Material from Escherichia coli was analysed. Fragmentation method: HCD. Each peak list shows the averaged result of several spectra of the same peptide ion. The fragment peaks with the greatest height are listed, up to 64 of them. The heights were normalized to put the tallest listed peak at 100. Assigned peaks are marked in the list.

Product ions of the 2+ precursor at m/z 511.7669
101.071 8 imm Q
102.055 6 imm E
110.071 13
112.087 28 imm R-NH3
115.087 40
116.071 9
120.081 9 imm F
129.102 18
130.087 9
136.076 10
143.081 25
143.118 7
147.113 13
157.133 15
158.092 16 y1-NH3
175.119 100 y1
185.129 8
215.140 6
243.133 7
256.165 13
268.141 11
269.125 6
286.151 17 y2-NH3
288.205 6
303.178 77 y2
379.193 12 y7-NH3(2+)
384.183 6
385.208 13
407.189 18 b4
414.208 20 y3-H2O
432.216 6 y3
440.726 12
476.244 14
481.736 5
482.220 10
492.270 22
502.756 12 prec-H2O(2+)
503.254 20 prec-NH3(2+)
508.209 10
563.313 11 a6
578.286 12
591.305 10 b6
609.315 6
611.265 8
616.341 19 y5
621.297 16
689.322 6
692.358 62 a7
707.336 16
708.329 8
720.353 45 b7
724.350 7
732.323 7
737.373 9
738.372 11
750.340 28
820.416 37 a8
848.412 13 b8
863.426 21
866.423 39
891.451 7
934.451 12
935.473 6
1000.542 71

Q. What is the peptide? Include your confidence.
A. TFTGALEQR
Match confidence: 95%

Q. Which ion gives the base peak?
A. m/z 175.119, ion y1, the last residue (R), charge 1+.

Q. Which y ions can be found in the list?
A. y1, y2, y3 and y5.

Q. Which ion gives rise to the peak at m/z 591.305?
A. The annotation at m/z 591.305 is b6, which stands for the first 6 residues (TFTGAL), charge 1+.

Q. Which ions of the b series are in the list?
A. b4, b6, b7 and b8.